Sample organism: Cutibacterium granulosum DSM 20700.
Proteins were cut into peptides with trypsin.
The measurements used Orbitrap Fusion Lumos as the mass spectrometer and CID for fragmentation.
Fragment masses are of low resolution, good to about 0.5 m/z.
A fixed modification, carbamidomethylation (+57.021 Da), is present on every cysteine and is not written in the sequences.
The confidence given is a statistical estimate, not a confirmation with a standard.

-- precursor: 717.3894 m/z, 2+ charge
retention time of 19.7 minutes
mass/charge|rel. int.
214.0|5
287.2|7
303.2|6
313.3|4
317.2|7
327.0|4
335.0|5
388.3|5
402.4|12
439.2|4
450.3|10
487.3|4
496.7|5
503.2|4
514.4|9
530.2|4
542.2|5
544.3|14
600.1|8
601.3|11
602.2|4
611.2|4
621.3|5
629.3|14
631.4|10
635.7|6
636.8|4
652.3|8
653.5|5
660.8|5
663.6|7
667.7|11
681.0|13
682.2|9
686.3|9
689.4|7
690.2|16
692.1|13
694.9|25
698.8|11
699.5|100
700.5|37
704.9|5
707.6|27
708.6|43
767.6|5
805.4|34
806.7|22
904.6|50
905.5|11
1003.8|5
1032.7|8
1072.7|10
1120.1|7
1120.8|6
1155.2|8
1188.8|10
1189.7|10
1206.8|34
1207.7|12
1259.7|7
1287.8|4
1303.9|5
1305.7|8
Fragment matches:
y3: 317.2
y5: 544.3
y6: 631.4
y8: 805.4
y9: 904.6
y10: 1032.7
y12: 1206.8
y13: 1305.7
b4: 402.4
b5: 530.2
b6: 629.3
b10: 1003.8
b12: 1188.8
b13: 1259.7
y12-NH3: 1189.7
y13-H2O: 1287.8
b7-NH3: 699.5
a3: 287.2
a6: 601.3
precursor-H2O++: 708.6
b7-NH3 13C: 700.5
y9 13C: 905.5
y12 13C: 1207.7
Ranked matches:
- KVSSQVSSSLNAAR [0.99]
Modified residues: none | Chemical formula: C58H104N20O22 | Mass error: +0.6 ppm | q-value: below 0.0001 | Source protein: HdeD domain-containing protein (H641_01763, U1FFQ5) | Protein positions: 168-181